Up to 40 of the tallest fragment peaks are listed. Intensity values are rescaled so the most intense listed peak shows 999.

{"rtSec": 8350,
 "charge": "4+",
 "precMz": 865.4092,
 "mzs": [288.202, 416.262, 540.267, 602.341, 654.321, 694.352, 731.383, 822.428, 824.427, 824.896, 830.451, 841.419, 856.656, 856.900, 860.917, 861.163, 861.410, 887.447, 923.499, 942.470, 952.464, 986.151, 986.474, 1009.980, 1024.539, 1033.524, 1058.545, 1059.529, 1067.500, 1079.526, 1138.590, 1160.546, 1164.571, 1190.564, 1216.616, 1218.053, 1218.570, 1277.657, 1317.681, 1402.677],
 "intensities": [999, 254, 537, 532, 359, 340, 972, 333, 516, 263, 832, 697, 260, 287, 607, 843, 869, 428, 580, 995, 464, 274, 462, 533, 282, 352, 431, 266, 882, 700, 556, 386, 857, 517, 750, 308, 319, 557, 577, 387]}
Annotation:
288.202: y2
694.352: y5
841.419: y6
942.470: y7
1079.526: y8
540.267: y8++
1402.677: y10
822.428: y12++
952.464: y14++
1009.980: y15++
1067.500: y16++
1160.546: y17++
1218.053: y18++
986.151: y23+++
923.499: b8
1024.539: b9
1190.564: b19++
654.321: b11-H2O++
860.917: p-H2O++++
861.163: p-NH3++++
861.410: p-NH3++++ iso1
Best match: YPIEHGIITN[Deamidated]WDDMEKIWHHTFYNELR
Certainty: moderate
Next best: YPIEHGIITNWDDMEKIWHHTFYNELR isolated at M+1 - very low
A deamidated peptide is hard to tell from a heavier isotope of the unmodified one.

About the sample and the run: The study's record names Homo sapiens and Mus musculus. The peptides come from proteins digested with trypsin. MS used: Q Exactive.